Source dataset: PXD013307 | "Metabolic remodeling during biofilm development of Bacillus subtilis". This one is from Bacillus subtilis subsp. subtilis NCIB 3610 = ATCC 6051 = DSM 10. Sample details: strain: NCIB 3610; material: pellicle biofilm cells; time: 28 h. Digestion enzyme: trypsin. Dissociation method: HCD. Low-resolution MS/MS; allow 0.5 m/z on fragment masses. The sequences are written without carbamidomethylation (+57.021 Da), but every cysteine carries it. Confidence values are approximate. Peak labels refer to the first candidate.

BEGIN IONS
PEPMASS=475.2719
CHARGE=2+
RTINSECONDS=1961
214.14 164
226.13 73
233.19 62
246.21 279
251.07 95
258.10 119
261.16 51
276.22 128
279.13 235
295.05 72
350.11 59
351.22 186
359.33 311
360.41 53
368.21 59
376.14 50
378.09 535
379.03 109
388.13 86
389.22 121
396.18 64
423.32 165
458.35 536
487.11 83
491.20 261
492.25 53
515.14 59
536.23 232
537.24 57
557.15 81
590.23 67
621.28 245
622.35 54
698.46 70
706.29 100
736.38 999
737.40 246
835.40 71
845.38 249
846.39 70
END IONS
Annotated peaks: 214.14 (b2); 246.21 (y2); 359.33 (y3); 360.41 (y3 M+1); 458.35 (y4); 492.25 (b4); 621.28 (y5); 622.35 (y5 M+1); 736.38 (y6); 737.40 (y6 M+1); 835.40 (y7)
Best candidate: NVDYVIVK
Probability correct: 99%
Modified residues: none; Precursor error: +1.3 ppm; Explained intensity: 46%; Bonds covered: 6 of 7; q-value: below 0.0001; From protein: GMP reductase (guaC, O05269); Position in protein: 310-317; Measured neutral mass: 948.529 Da; Stretches of unproven order: V7-K8